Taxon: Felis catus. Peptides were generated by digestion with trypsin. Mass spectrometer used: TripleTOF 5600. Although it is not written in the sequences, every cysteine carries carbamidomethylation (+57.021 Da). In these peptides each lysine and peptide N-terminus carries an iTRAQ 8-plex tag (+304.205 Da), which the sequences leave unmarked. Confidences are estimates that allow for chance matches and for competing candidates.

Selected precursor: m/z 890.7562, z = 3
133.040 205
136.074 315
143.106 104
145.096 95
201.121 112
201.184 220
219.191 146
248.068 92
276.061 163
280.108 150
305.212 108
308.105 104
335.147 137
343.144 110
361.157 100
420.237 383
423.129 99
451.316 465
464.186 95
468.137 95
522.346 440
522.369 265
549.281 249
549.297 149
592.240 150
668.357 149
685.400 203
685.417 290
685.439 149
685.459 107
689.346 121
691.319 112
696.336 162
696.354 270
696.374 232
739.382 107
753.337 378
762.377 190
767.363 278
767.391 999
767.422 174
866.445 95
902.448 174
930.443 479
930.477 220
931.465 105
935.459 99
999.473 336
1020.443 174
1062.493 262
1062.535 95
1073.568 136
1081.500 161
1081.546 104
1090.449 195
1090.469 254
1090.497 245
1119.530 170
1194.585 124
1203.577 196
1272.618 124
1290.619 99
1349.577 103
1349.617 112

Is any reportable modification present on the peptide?
No, nothing to report.

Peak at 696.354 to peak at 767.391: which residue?
gap=71.037; residue=alanine (A); residue mass=71.037

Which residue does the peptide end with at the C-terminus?
Lysine (K).

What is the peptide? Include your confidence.
DEFAYCLSCFCDLYAK
Conf.: 99%

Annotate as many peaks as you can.
- Imm-Y, 136.074
- cleaved tag, 305.212
- b1+, 420.237
- y1+, 451.316
- int. CFC, 468.137
- y2+, 522.346
- b2+, 549.281
- a3+, 668.357
- y3+, 685.417
- b3+, 696.354
- b4+, 767.391
- b5+, 930.443
- y6+, 1073.568
- b6+, 1090.469
- b7+, 1203.577
- b8+, 1290.619

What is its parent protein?
LIM zinc-binding domain-containing protein (FHL2, A0ABI7W450), residues 205 to 220.

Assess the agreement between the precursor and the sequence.
From the calculated m/z, 890.7548, an error of +1.6 ppm follows.

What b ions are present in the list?
b1, b2, b3, b4, b5, b6, b7 and b8.

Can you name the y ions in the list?
y1, y2, y3 and y6.